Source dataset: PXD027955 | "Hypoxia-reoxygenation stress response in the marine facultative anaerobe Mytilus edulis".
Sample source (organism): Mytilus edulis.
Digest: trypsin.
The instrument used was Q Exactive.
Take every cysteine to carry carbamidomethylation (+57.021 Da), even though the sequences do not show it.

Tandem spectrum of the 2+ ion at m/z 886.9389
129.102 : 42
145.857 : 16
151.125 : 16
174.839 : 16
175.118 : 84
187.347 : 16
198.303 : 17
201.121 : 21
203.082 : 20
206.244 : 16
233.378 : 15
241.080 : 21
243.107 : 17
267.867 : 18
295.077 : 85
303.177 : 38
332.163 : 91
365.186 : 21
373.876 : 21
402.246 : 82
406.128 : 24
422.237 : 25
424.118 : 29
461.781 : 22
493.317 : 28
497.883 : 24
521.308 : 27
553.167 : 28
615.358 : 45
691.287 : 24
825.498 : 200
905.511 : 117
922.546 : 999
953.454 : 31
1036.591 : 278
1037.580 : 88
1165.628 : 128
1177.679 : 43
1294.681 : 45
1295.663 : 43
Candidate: ALM[Oxidation]M[Oxidation]EENPPLNVVQR (high, 99%)
Molecular formula: C74H125N21O25S2
Organism: Mytilus edulis
Order not shown by the fragments: A1-M3, P9-L10, N11-V12
Fragment matches:
175.118: y1
295.077: M[Oxidation]M[Oxidation] internal
303.177: y2
332.163: b3
402.246: y3
406.128: M[Oxidation]EE internal
422.237: NPPL internal
424.118: M[Oxidation]M[Oxidation]E internal
461.781: y8^2+
521.308: PPLNV internal
615.358: y5
825.498: y7
905.511: y8-NH3
922.546: y8
1036.591: y9
1165.628: y10
1294.681: y11